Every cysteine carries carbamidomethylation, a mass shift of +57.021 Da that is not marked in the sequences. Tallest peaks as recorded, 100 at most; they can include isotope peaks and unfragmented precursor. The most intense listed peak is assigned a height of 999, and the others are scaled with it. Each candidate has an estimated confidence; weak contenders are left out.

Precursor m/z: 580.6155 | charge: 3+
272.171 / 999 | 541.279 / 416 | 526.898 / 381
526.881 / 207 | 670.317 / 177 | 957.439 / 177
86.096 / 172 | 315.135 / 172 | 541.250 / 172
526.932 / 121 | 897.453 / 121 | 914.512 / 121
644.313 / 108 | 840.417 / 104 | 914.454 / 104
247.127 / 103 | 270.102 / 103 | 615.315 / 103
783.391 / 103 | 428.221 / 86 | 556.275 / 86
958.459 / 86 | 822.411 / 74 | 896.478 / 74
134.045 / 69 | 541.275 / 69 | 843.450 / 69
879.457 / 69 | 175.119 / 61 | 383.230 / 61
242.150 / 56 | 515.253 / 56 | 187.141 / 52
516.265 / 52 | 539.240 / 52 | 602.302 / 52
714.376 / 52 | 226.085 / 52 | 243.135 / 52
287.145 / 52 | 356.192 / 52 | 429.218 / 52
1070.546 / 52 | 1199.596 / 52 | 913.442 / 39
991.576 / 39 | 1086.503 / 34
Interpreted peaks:
y2 272.171
y6 670.317
b9 957.439
immonium L/I 86.096
b3 315.135
y8 840.417
y7 783.391
b4 428.221
b5 556.275
y8-H2O 822.411
y5 541.275
y1 175.119
int. QI 242.150
b5-NH3 539.240
int. IE 243.135
b10 1070.546
Possible peptides:
#1 ADQIQWSAGIEPGDPR (high)
Modified residues: none
Precursor error: -1.6 ppm
Backbone bonds with an ion: 9 of 15
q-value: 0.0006
Protein match: Isocitrate lyase (aceA, P0A9G6)
Protein's organism: Escherichia coli
Observed mass: 1738.825 Da
Residues whose order the peaks leave open: A1-Q3, W6-A8, P12-D14

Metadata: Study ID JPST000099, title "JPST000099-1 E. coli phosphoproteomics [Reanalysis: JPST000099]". Sample source (organism): Escherichia coli. Experimental condition: extract: phosphopeptide enrichment. Digestion was done with trypsin. Mass spectrometer: TripleTOF 5600.